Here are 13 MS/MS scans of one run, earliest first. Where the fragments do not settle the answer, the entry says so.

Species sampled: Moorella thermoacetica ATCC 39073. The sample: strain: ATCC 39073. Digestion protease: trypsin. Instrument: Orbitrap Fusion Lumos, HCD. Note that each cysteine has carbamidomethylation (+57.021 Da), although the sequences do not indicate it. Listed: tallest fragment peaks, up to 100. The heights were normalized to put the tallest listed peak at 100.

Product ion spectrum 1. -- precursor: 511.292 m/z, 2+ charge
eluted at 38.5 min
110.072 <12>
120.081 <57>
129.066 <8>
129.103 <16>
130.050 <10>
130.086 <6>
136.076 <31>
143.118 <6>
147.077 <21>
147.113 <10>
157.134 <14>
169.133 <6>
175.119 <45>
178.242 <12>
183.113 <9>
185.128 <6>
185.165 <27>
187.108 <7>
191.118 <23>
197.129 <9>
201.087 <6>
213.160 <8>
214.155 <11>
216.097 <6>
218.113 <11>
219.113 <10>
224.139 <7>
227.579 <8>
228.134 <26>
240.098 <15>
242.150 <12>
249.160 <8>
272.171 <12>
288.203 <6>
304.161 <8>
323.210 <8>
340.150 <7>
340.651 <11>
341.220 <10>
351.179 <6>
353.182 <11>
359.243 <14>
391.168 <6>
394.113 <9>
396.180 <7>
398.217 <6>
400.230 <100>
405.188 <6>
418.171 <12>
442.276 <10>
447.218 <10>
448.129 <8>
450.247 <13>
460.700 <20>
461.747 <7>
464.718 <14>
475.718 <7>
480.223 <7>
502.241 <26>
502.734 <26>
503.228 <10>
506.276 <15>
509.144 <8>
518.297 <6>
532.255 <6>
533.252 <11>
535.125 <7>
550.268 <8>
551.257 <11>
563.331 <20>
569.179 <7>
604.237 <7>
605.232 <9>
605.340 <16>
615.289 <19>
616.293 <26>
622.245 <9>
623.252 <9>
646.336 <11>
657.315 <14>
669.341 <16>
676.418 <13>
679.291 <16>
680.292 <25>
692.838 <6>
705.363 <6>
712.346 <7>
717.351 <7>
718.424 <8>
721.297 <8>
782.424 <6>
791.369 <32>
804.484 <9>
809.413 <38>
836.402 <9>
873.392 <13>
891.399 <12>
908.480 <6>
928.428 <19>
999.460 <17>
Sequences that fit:
#1 GGVHVLIQAQ: 85%
Peak identities: y1 +Q (147.077), y2 +A (218.113), b4 (351.179), b5 +V (450.247), b6 +L (563.331), b7 +I (676.418), b8 +Q (804.484), y1-H2O (129.066), y1-NH3 (130.050), y2-NH3 (201.087), immonium H (110.072)

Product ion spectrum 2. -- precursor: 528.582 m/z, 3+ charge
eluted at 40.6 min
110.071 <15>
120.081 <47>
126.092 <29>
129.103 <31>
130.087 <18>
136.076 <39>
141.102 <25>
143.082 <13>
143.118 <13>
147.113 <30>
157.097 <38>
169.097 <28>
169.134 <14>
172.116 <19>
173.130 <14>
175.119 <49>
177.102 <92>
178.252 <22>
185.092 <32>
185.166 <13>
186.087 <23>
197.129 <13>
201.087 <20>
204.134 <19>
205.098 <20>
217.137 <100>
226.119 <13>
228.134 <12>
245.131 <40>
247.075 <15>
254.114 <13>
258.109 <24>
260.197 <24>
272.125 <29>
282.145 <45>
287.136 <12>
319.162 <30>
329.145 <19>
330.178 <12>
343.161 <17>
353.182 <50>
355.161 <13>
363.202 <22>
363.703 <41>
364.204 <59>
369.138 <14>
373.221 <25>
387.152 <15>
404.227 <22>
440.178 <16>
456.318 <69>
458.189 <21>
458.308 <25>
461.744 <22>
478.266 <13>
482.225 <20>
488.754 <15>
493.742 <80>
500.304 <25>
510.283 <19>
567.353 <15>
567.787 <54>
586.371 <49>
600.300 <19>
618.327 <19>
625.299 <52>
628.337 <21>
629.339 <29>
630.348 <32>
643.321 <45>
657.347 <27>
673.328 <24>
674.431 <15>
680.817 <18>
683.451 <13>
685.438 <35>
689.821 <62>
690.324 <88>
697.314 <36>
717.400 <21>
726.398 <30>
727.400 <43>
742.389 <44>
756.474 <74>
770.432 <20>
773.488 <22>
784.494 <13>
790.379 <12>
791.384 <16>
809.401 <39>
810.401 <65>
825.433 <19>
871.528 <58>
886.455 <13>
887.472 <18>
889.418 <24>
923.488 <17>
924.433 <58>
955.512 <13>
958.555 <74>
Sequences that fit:
#1 GFEDGTFRPGDAASR isolated at M+1: 90%
Peak identities: y1 +R (175.119), y4 +AAS (404.227), y7 +PGD (673.328), y9 2+ +FR (488.754), y11 2+ +GT (567.787), y12 2+ +D (625.299), y13 2+ +E (689.821), b2 +GF (205.098), y13-H2O 2+ (680.817), a2 (177.102), immonium F (120.081), y13 2+ M+1 (690.324)

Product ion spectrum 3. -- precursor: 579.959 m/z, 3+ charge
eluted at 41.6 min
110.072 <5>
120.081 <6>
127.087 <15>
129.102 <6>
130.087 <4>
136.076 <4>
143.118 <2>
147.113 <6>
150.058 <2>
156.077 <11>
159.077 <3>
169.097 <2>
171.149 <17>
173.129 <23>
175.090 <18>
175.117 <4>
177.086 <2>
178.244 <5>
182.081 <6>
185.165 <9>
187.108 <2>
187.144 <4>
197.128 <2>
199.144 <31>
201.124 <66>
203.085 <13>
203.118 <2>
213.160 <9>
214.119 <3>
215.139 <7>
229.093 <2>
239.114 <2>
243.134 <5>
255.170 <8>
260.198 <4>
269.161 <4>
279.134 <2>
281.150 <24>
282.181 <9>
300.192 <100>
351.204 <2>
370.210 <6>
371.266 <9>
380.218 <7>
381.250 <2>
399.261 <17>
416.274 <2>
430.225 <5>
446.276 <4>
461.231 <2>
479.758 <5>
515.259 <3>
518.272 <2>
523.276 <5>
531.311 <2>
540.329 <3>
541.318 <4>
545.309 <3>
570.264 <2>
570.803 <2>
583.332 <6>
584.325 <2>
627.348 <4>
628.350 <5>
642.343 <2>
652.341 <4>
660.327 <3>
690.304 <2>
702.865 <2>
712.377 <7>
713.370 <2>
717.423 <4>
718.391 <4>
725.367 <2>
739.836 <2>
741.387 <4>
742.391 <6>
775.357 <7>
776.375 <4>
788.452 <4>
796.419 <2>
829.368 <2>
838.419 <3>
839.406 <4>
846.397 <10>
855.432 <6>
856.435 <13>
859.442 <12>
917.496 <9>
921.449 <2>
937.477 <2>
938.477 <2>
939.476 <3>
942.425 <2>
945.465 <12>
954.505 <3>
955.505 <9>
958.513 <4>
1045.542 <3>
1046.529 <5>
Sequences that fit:
#1 N[Deamidated]AFTHEAGIHQDGVLK: 60%
Peak identities: y1 +K (147.113), y2 +L (260.198), y5 +DGV (531.311), y7 +HQ (796.419), y12 2+ (652.341), y13 2+ +T (702.865), b9 (942.425), b13 2+ (690.304), b14 2+ +V (739.836), y1-H2O (129.102), y1-NH3 (130.087), y4-NH3 (399.261), y6-NH3 (642.343), a2 (159.077), immonium H (110.072), immonium F (120.081)

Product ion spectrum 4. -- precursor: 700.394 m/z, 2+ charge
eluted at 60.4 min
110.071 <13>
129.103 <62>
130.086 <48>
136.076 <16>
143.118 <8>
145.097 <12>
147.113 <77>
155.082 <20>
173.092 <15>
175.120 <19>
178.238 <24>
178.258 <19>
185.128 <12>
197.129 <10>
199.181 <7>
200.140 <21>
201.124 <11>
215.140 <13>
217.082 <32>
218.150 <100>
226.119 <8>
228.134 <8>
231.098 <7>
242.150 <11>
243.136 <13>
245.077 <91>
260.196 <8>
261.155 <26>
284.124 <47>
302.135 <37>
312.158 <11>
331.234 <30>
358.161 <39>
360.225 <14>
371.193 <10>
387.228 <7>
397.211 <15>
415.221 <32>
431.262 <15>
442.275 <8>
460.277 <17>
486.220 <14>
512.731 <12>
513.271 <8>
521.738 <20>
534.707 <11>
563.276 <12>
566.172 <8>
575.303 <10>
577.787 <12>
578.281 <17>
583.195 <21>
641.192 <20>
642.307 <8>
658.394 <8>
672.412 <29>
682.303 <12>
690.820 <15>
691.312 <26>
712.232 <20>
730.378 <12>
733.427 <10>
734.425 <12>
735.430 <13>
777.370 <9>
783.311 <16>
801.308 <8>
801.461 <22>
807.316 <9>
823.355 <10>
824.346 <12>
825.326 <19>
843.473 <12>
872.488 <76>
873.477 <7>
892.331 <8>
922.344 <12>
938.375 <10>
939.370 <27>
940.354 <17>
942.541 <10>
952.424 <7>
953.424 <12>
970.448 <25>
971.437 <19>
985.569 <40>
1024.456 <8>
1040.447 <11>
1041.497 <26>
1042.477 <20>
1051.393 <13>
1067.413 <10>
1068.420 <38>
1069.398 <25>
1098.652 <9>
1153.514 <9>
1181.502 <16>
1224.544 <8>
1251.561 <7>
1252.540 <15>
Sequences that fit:
#1 ATELIAEGALAVNK: 99%
Peak identities: y1 +K (147.113), y2 +N (261.155), y3 +V (360.225), y4 +A (431.262), y7 +GAL (672.412), y9 +AE (872.488), y10 +I (985.569), y11 +L (1098.652), b2 +AT (173.092), b3 +E (302.135), b4 +L (415.221), y1-H2O (129.103), y1-NH3 (130.086), b2-H2O (155.082), b3-H2O (284.124), b4-H2O (397.211), a2 (145.097), internal GAL (242.150), internal IAEG (371.193)

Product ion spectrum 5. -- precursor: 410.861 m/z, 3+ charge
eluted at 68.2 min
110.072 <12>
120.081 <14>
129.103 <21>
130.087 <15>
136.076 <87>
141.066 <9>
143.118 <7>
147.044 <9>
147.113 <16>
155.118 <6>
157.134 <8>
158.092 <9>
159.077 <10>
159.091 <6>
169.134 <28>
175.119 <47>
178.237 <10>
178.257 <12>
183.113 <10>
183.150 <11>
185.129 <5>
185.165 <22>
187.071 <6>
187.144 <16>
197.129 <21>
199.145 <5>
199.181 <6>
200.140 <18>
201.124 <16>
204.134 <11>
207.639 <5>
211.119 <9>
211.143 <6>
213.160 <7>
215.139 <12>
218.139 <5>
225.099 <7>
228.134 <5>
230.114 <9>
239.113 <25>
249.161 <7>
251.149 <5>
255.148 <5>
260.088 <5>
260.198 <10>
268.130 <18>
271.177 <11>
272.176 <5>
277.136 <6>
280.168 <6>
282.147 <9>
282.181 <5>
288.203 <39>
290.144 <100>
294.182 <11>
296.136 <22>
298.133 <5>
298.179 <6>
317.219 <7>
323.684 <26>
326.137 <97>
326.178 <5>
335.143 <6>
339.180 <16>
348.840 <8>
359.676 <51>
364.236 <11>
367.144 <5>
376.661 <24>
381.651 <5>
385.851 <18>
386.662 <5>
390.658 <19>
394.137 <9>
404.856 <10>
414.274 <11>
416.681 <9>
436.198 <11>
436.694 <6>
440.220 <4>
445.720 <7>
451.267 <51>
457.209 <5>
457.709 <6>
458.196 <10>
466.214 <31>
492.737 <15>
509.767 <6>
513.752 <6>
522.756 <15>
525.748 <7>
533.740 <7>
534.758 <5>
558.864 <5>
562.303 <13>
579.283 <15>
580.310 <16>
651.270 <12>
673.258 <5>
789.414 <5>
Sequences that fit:
#1 GEIVVDEYLR, carrying a calcium ion in place of two protons (+37.947 Da) at an undetermined site: 90%
Peak identities: y1 +R (175.119), y2 +L (288.203), y3 +Y (451.267), y4 +E (580.310), y5 2+ +D[Cation:Ca] (367.144), y6 2+ +V (416.681), y7 2+ +V (466.214), y8 2+ +I (522.756), y8 3+ (348.840), b2 +GE (187.071), b6 (651.270), y1-NH3 (158.092), y2-NH3 (271.177), y4-H2O (562.303), y7-H2O 2+ (457.209), y8-H2O 2+ (513.752), b3-H2O (282.147), a2 (159.077), parent-H2O 3+ (404.856), immonium Y (136.076), y7-H2O 2+ M+1 (457.709)

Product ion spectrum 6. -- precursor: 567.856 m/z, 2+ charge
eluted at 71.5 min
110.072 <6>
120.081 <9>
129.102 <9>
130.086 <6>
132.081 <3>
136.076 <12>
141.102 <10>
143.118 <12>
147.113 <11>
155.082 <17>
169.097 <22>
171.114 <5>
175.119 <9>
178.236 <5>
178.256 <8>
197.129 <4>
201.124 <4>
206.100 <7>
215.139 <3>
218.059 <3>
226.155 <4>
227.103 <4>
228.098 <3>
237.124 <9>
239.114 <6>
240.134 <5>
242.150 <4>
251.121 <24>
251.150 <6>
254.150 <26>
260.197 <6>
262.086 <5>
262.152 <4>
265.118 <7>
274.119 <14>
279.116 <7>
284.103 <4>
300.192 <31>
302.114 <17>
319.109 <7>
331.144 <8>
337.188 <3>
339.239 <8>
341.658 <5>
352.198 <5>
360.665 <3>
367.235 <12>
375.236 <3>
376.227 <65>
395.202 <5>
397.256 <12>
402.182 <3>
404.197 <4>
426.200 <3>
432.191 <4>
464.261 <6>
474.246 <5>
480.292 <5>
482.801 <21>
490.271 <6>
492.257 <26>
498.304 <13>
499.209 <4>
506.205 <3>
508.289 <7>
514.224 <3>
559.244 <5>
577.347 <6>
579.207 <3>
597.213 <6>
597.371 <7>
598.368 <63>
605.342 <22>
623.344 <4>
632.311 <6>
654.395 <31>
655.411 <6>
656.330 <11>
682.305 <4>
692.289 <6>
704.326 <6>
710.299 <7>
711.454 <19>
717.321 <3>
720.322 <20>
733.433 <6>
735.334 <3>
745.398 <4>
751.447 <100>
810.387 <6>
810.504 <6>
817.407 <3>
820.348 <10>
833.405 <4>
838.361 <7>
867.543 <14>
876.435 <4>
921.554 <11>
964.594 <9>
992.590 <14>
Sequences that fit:
#1 GLPGVLPVINR: 99%
Peak identities: y1 +R (175.119), y5 (598.368), y6 +L (711.454), y8 +GV (867.543), y9 +P (964.594), y9 2+ (482.801), b2 +GL (171.114), y7-NH3 2+ (397.256), a2 (143.118)

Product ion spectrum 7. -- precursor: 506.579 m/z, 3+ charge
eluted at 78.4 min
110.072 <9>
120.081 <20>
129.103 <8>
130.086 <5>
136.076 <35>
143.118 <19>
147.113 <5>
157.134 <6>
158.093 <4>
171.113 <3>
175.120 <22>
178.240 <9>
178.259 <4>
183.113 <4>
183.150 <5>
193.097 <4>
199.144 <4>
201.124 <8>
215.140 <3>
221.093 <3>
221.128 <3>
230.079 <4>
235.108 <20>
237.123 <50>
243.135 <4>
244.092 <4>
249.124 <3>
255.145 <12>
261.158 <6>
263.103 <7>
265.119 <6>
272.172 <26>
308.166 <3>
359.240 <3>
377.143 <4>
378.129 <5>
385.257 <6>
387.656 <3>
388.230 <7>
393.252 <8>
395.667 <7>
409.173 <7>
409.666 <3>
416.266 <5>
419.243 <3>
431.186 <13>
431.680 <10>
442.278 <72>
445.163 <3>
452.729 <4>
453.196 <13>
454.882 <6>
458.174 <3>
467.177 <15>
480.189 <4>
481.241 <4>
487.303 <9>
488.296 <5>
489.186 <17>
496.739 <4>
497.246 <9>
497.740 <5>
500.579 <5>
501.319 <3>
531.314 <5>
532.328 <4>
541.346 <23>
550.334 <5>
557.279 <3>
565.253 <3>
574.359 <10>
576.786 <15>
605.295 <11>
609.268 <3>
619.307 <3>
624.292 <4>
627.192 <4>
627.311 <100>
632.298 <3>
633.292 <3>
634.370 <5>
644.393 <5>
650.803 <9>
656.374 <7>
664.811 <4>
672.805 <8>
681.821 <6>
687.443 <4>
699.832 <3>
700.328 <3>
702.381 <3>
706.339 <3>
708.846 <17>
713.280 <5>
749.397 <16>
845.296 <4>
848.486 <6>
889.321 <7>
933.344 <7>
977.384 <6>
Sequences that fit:
#1 TYTFTPEDVGLPR with a sodium ion in place of a proton (+21.982 Da); the site is not settled: 90%
Peak identities: y1 +R (175.120), y2 +P (272.172), y3 +L (385.257), y4 +G (442.278), y5 +V (541.346), y6 +D (656.374), y8 2+ +PE[Cation:Na] (452.729), y10 2+ +FT (576.786), y11 2+ +T (627.311), y12 2+ +Y (708.846), b2 +TY (265.119), b8 (977.384), y1-NH3 (158.093), y2-NH3 (255.145), y12-H2O 2+ (699.832), y12-NH3 2+ (700.328), a2 (237.123), parent-H2O 3+ (500.579), internal GL-CO (143.118), internal GL (171.113), internal TF-CO (221.128), internal TF (249.124), immonium F (120.081), immonium Y (136.076)

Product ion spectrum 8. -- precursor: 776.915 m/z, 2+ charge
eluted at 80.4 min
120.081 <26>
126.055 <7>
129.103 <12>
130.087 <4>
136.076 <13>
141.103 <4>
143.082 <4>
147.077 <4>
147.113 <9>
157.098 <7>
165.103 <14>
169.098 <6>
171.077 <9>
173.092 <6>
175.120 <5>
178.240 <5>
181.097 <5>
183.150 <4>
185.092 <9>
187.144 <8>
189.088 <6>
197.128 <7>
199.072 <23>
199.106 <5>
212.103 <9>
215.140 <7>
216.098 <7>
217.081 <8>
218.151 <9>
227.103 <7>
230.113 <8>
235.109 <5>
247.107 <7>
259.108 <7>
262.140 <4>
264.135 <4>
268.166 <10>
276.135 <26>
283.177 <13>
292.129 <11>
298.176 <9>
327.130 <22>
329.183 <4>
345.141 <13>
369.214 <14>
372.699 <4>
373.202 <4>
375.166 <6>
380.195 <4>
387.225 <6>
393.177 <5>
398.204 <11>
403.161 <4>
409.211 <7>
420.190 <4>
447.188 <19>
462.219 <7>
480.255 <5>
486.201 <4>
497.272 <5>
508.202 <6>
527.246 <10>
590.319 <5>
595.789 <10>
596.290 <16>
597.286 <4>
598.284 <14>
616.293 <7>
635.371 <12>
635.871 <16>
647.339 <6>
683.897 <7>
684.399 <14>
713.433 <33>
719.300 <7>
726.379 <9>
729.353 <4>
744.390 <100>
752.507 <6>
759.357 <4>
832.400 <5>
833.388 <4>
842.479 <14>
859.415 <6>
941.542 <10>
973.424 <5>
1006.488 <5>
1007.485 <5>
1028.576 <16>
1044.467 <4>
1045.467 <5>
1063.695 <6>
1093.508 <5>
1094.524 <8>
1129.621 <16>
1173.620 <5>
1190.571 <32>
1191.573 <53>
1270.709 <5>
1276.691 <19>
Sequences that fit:
#1 FQFTSVEPGTVLAR isolated at M+1: 99%
Peak identities: y1 +R (175.120), y7 (713.433), y8 +E (842.479), y9 +V (941.542), y10 +S (1028.576), y11 +T (1129.621), y12 +F (1276.691), b2 +FQ (276.135), b10 (1094.524), b2-NH3 (259.108), immonium F (120.081)

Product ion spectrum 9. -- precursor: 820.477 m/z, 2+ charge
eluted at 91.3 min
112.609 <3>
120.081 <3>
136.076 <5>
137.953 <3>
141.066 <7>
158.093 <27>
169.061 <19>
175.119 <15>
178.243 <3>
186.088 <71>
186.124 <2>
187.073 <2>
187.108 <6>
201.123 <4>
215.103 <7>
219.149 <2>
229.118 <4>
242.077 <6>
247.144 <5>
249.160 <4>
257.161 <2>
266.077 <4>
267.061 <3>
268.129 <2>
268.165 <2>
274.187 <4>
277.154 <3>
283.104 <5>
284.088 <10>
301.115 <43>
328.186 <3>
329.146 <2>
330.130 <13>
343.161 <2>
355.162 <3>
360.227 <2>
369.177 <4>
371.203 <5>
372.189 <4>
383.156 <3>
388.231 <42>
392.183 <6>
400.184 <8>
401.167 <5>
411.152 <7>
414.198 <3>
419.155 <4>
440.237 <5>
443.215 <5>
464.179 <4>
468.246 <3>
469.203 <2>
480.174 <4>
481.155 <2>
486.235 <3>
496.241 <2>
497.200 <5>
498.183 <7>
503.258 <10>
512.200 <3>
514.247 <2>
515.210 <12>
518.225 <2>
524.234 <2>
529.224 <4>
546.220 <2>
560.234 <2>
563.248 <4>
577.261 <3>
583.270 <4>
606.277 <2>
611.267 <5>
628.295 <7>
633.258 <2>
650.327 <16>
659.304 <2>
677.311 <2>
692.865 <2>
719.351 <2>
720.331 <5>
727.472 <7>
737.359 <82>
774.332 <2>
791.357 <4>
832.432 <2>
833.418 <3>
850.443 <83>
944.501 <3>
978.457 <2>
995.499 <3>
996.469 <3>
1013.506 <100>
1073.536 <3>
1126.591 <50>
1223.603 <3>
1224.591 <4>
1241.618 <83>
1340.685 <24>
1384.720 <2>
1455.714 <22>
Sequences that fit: no peptide assigned

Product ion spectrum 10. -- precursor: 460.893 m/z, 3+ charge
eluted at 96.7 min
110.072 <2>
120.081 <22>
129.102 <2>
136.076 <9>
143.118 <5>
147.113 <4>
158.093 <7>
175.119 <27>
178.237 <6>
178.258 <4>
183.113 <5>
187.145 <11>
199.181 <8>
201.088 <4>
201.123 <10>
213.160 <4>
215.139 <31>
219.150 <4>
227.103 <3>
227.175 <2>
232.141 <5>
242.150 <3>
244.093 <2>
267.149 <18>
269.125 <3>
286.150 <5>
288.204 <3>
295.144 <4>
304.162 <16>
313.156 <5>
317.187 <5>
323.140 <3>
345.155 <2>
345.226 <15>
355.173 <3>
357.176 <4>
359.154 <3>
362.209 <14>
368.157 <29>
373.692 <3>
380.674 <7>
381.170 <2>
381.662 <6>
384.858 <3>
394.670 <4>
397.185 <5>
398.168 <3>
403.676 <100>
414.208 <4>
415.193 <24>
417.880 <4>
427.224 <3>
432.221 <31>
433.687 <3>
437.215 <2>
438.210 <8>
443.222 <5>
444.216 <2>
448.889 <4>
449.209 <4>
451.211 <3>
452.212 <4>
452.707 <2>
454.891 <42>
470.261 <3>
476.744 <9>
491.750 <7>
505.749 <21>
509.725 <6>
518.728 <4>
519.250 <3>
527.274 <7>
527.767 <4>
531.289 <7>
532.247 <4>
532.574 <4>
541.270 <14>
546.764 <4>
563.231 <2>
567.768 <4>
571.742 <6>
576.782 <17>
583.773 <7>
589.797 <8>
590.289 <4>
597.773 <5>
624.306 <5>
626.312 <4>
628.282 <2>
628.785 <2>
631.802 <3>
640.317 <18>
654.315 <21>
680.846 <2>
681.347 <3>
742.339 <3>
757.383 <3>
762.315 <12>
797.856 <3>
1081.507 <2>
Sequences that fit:
#1 EVAEVLLEDLGR and a calcium ion in place of two protons (+37.947 Da), position not fixed by the fragments: 90%
Peak identities: y1 +R (175.119), y2 +G (232.141), y3 +L (345.226), y8 2+ (476.744), y9 2+ +E (541.270), y10 2+ +A (576.782), y10 3+ (384.858), y11 2+ +V (626.312), y11 3+ (417.880), y1-NH3 (158.093), y4-NH3 (443.222), a2 (201.123), parent-H2O 3+ (454.891)

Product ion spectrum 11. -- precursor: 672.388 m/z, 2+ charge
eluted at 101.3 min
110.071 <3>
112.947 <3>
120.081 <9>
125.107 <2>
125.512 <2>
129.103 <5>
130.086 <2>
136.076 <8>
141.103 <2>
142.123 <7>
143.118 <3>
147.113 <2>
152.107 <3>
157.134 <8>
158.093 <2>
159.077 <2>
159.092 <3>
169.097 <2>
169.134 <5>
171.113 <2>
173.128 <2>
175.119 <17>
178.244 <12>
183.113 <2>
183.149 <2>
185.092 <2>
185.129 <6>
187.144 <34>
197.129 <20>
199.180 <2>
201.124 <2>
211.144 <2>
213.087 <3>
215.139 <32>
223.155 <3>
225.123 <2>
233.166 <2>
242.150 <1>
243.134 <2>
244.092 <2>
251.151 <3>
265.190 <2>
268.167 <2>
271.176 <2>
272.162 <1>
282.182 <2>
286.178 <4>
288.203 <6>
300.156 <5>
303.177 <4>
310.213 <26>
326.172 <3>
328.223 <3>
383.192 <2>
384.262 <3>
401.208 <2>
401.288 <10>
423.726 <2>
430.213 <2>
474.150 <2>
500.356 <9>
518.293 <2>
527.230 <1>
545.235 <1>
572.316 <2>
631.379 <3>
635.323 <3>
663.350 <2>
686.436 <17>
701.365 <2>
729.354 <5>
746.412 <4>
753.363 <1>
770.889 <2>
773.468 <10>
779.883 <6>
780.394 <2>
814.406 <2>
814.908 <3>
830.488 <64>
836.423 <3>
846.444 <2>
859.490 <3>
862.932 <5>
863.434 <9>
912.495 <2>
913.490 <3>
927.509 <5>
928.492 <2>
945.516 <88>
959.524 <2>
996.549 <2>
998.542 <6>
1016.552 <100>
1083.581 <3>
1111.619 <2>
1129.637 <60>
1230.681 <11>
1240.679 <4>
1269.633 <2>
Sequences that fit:
#1 LTLADGSWVLLR: 99%
Peak identities: y1 +R (175.119), y2 +L (288.203), y3 +L (401.288), y4 +V (500.356), y5 +W (686.436), y6 +S (773.468), y7 +G (830.488), y8 +D (945.516), y9 +A (1016.552), y10 +L (1129.637), y11 +T (1230.681), b2 +LT (215.139), b3 +L (328.223), y1-NH3 (158.093), y2-NH3 (271.176), y3-NH3 (384.262), y8-H2O (927.509), y8-NH3 (928.492), y9-H2O (998.542), y10-H2O (1111.619), b2-H2O (197.129), b3-H2O (310.213), a2 (187.144), internal LA-CO (157.134), internal LA (185.129), internal ADG (244.092), internal TLA-H2O (268.167), internal TLA (286.178), internal LAD (300.156), immonium W (159.092)

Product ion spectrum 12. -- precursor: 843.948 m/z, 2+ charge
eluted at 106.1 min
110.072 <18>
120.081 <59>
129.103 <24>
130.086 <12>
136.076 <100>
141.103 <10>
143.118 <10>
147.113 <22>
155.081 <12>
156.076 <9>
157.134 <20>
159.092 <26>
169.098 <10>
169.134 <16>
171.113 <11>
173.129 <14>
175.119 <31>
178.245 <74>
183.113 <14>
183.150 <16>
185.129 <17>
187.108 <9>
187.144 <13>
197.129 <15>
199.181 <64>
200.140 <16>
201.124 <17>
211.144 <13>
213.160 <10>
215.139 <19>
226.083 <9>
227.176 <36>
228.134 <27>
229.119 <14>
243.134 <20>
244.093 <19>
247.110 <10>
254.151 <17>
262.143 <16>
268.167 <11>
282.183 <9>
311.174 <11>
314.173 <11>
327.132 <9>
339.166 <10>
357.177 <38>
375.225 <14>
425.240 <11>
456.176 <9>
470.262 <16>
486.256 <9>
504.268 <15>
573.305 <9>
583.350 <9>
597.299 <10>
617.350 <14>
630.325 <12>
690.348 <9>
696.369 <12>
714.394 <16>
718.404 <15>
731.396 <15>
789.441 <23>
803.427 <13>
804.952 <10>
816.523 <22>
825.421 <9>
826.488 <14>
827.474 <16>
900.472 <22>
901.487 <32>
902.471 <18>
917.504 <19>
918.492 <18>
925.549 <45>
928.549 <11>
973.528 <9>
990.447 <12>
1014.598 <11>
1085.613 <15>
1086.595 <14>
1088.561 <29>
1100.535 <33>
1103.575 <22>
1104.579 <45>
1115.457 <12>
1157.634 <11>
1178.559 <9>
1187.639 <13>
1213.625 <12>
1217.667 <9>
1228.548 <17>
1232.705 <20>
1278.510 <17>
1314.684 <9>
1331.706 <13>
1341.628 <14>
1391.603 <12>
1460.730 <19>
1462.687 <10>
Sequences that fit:
#1 LLENLWQ[Deamidated]ATLELDK: 95%
Peak identities: y1 +K (147.113), y2 +D (262.143), y3 +L (375.225), y4 +E (504.268), y5 +L (617.350), y6 +T (718.404), y7 +A (789.441), y8 +Q[Deamidated] (918.492), y9 +W (1104.579), y10 +L (1217.667), y11 +N (1331.706), y12 +E (1460.730), b2 +LL (227.176), b4 +EN (470.262), b5 +L (583.350), y1-H2O (129.103), y1-NH3 (130.086), y4-H2O (486.256), y8-H2O (900.472), y11-NH3 (1314.684), a2 (199.181), internal LEN-H2O (339.166), internal LEN (357.177), immonium W (159.092)

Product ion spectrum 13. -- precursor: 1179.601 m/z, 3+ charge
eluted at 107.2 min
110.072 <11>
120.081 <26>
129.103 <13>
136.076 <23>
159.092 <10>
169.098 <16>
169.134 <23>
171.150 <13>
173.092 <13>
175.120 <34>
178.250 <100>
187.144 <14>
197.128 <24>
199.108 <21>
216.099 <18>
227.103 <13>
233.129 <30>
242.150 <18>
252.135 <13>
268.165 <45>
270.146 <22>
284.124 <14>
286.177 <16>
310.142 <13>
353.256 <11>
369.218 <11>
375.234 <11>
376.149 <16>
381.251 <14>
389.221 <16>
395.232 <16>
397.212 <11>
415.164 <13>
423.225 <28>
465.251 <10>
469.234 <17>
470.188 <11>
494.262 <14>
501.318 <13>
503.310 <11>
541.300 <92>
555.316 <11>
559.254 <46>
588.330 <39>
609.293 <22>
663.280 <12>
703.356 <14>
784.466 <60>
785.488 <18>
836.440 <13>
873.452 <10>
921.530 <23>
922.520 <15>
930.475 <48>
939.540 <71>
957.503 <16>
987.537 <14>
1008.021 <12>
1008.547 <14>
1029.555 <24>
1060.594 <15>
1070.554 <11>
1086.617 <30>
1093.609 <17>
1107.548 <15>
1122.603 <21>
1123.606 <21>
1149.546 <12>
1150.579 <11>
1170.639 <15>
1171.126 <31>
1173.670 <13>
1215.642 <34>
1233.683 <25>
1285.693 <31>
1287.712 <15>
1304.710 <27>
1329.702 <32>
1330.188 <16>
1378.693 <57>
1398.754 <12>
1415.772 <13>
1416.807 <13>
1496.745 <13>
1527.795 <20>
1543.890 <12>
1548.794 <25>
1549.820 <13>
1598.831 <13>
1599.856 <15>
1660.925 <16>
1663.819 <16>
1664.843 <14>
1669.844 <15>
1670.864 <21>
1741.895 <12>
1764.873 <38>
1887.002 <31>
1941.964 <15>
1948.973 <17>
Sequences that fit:
#1 VVPYN[Deamidated]GFTPEELLYTAAAAELYSNHPIAQSIR isolated at M+1: 80%
#2 VVPYNGFTPEELLYTAAAAELYSNHPIAQSIR isolated at M+2: 5%
The 1 Da shift has two readings: isotope or deamidation.
Peak identities for the first candidate: y1 +R (175.120), y3 +SI (375.234), y7 (784.466), y8 +H (921.530), y10 +SN (1122.603), y12 +LY (1398.754), y13 +E (1527.795), y14 +A (1598.831), y15 +A (1669.844), a2 (171.150), immonium H (110.072), immonium F (120.081), immonium Y (136.076), y10 M+1 (1123.606)